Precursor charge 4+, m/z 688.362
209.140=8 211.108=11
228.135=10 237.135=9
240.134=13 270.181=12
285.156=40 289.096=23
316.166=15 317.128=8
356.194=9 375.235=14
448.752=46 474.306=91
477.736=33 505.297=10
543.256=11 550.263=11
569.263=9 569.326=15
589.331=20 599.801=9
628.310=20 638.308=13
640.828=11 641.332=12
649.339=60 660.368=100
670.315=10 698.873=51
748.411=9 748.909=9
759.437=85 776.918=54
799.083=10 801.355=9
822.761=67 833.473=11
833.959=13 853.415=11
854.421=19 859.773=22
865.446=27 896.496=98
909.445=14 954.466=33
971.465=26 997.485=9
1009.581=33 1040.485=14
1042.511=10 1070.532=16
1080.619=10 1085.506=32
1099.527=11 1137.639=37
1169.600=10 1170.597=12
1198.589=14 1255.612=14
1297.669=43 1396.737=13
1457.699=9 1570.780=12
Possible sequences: {"[Carbamidomethyl]-VQAERPDTMLGVVC[Carbamidomethyl]GALHVADVSLR": "35%", "VQAE[Carbamidomethyl]RPDTMLGVVC[Carbamidomethyl]GALHVADVSLR": "25%", "none of these": "40%"}
The site of the modification is ambiguous.
Marked peaks under the best match:
ion	m/z
y3	375.235
y4	474.306
y5	589.331
y6	660.368
y7	759.437
y8	896.496
y8++	448.752
y9	1009.581
y9++	505.297
y10	1080.619
y11	1137.639
y11++	569.326
y12	1297.669
y12++	649.339
y13	1396.737
y13++	698.873
y14++	748.411
y15++	776.918
y22+++	799.083
y23+++	822.761
y24+++	865.446
b2	285.156
b3	356.194
b5	641.332
b7	853.415
b8	954.466
b8++	477.736
b9	1085.506
b9++	543.256
b10	1198.589
b10++	599.801
b11	1255.612
b11++	628.310
y12-NH3++	640.828
a10	1170.597
internal-HV-CO	209.140
internal-HV	237.135
internal-LGV	270.181
internal-C[Carbamidomethyl]GA	289.096
internal-VC[Carbamidomethyl]G	317.128
y14++ isotope	748.909

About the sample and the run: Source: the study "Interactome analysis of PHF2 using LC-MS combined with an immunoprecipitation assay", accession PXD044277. Sample from Homo sapiens. Peptides were produced with trypsin as the protease. For these measurements the instrument was Q Exactive and fragmentation was done by HCD.